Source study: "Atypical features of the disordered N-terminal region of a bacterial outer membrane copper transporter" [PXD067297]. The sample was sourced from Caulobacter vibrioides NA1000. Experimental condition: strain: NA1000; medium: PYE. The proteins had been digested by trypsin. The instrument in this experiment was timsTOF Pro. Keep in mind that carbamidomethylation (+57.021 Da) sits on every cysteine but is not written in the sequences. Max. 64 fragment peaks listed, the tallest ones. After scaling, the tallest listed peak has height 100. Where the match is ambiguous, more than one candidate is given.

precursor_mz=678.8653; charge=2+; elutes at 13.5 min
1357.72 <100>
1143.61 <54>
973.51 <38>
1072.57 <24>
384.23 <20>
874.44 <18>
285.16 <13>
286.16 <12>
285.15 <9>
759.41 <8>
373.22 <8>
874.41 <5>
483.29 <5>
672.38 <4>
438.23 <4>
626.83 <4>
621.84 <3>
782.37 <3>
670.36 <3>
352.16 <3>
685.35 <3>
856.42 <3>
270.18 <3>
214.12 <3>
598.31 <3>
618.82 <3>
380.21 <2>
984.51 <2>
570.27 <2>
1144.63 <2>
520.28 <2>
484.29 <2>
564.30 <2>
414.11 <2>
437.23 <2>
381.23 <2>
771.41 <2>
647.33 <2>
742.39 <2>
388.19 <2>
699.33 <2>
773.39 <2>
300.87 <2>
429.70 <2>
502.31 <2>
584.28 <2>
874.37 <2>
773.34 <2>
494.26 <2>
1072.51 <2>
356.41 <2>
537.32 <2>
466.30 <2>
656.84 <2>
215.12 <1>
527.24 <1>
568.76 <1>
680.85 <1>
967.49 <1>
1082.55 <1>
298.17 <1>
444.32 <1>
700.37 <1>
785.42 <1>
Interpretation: NVAVVDSNGKPTR [secure]
Mods: none; Chemical formula: C56H97N19O20; Precursor mass error: +0.2 ppm; Matched intensity: 54%; Cleavages seen: 9 of 12; Protein's organism: Caulobacter vibrioides; Cleavage: one end was not made by the enzyme; Residues the ladder does not order: N8-G9, P11-R13
Assigned peaks:
214.12  b2
270.18  internal VAV
285.16  b3
373.22  y3
380.21  y7^2
384.23  b4
483.29  b5
484.29  y4-NH3
598.31  b6
621.84  y12^2
670.36  precursor-NH3^2
672.38  y6
685.35  b7
742.39  y7-NH3
759.41  y7
782.37  b8-NH3
856.42  b9
874.44  y8
967.49  b10-NH3
973.51  y9
984.51  b10
1072.57  y10
1143.61  y11